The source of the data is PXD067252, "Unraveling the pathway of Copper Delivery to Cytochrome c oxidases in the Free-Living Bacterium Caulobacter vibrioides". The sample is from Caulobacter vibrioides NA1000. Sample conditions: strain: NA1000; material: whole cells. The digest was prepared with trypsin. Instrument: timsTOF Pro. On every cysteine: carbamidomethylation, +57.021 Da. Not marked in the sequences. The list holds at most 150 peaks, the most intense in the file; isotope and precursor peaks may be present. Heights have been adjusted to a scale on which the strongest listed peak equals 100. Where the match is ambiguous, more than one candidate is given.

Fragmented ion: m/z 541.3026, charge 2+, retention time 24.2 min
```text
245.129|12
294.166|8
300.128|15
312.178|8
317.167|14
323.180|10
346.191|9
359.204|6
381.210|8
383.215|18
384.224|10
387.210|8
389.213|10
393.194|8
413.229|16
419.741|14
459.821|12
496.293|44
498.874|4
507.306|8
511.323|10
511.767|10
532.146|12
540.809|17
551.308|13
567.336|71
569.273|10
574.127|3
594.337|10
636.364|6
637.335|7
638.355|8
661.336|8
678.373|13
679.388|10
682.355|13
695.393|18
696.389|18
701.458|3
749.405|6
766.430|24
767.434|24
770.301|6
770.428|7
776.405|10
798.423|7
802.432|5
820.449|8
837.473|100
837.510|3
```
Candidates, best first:
- MIAAQALAHR (confidence 99%)
Molecular formula: C46H80N16O12S; Calculated monoisotopic mass: 1080.5862 Da; Precursor mass error: +4.1 ppm; Bonds covered: 7 of 9; Source protein: Ribonuclease VapC (vapC, A0A0H3C4B2); Position in protein: 97-106; Species: Caulobacter vibrioides; Stretches of unproven order: M1-I2, H9-R10
Peak labels: 245.129: b2, 294.166: y2-18, 312.178: y2, 383.215: y3, 384.224: IAAQ internal, 387.210: b4, 496.293: y4, 567.336: y5, 569.273: b6-17, 678.373: y6-17, 682.355: b7-17, 695.393: y6, 749.405: y7-17, 766.430: y7, 770.428: b8, 820.449: y8-17, 837.473: y8